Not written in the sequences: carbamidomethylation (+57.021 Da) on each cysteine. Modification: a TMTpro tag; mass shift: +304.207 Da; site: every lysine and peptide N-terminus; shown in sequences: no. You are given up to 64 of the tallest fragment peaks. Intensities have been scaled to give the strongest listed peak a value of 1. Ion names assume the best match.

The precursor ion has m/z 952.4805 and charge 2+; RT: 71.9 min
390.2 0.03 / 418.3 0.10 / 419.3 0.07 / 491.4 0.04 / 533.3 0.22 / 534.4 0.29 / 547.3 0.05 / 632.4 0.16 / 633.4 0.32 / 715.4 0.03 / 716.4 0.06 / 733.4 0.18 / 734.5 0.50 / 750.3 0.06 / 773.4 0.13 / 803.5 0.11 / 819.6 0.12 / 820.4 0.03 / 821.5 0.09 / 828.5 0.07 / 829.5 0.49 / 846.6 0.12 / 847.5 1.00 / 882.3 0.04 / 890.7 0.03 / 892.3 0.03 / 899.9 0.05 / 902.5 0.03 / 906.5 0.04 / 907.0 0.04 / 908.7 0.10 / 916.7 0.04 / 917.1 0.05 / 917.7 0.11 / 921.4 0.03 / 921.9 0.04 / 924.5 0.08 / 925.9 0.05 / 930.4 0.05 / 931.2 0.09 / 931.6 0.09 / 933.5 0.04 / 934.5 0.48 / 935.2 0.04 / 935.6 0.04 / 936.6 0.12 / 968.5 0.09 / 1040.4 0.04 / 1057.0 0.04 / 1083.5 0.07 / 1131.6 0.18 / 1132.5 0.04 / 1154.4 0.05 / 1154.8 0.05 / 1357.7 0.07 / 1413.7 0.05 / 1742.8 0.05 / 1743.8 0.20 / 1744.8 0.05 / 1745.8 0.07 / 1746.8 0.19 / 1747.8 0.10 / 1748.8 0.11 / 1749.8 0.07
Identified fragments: b_2 = 491.4; y_9-18(2+) = 533.3; y_5 = 547.3; b_3-18 = 633.4; b_4-17 = 733.4; b_4 = 750.3; y_7 = 773.4; b_5-18 = 803.5; b_5 = 821.5; y_8 = 936.6; b_6 = 968.5; y_9 = 1083.5; b_7 = 1131.6; b_7 iso1 = 1132.5; b_9 = 1357.7; y_12 = 1413.7
Best hit: GECVAFYPEGTLTR (90%)
Modified residues: only the fixed ones; Theoretical neutral mass: 1902.9470 Da; Precursor mass error: -0.3 ppm; Share of listed intensity explained: 24%; Bonds covered: 6 of 13; Observed mass: 1902.946 Da; Order not fixed by the main ion series: G1-E2, C3-V4, P8-E9, G10-R14

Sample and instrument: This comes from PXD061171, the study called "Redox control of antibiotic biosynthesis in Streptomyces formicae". The sample was obtained from Streptomyces formicae. Sample details: material: whole-cell biomass; medium: SFM agar; time: 5 days growth. For digestion, trypsin was used. Instrument and fragmentation method: Orbitrap Eclipse, CID. Low-resolution MS/MS; allow 0.5 m/z on fragment masses.